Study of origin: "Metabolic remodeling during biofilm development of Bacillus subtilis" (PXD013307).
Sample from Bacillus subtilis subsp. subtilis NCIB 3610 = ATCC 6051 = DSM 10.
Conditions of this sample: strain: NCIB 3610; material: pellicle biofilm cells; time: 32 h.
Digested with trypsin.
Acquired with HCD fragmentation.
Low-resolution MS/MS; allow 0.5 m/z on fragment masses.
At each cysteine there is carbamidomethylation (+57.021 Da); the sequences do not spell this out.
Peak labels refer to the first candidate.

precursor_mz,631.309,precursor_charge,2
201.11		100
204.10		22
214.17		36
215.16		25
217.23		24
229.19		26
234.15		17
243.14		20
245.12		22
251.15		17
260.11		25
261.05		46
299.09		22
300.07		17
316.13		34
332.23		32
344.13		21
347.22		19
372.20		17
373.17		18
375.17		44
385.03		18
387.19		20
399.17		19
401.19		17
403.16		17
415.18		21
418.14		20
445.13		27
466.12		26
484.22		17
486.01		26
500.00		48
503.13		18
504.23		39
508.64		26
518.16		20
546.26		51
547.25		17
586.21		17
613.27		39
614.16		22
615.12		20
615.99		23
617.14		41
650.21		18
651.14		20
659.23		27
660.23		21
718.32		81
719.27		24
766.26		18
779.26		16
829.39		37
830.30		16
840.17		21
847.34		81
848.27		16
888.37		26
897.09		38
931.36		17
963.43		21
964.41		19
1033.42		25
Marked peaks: 204.10: y2 +GK, 261.05: y3 +G, 375.17: y4 +N, 504.23: y5 +E, 617.14: y6 +I, 718.32: y7 +T, 847.34: y8 +E, 1033.42: y9 +W, 229.19: b2 +DL, 415.18: b3 +W, 243.14: y3-H2O, 201.11: a2, 387.19: a3, 719.27: y7 M+1, 848.27: y8 M+1
Peptide call: DLWETIENGGK (near certain, 99%)
Mods: none | Chemical formula: C55H84N14O20 | Monoisotopic mass: 1260.5986 Da | Bonds covered: 8 of 10 | Protein: Catalase-2 (katE, P42234) | Position in protein: 271-281 | Precursor neutral mass: 1260.603 Da